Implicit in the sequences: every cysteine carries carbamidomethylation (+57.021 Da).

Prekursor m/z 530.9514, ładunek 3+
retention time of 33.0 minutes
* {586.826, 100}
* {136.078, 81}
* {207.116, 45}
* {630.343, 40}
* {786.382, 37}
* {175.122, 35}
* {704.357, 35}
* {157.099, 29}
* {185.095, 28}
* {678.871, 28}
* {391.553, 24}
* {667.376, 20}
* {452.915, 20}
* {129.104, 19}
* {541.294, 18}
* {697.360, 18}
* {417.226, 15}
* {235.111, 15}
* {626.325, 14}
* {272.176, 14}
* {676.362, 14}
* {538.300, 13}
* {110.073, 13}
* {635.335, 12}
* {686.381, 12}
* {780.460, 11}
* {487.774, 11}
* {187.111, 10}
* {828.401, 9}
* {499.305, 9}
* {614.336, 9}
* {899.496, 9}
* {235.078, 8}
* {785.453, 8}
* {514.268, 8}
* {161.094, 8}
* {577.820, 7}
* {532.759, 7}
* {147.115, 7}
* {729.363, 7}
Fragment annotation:
* 175.122 = y1
* 417.226 = y4
* 667.376 = y6
* 780.460 = y7
* 487.774 = y9++
* 538.300 = y10++
* 586.826 = y11++
* 630.343 = y12++
* 678.871 = y13++
* 452.915 = y13+++
* 235.111 = b2
* 577.820 = y11-H2O++
* 207.116 = a2
* 157.099 = int PS-CO
* 185.095 = int PS
* 110.073 = immonium H
* 136.078 = immonium Y
Leading candidate: YAPSPTGHLHIGNAR, 0.99
Molecular formula: C70H107N23O20; Calculated mass: 1589.8063 Da; Precursor mass error: +16.4 ppm; Explained intensity: 62%; Bond coverage: 9 of 14; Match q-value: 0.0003; Observed mass: 1589.832 Da

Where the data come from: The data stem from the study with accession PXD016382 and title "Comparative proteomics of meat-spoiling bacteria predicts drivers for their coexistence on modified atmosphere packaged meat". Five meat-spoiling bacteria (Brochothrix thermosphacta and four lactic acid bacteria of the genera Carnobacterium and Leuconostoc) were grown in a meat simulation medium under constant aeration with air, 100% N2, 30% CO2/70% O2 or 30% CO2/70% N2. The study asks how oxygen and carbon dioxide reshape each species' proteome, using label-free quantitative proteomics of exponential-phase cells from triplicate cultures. Experimental condition: material: bacterial cells; medium: meat simulation medium; time: exponential growth phase. The proteins underwent trypsin digestion. Setup: Q Exactive HF-X, HCD.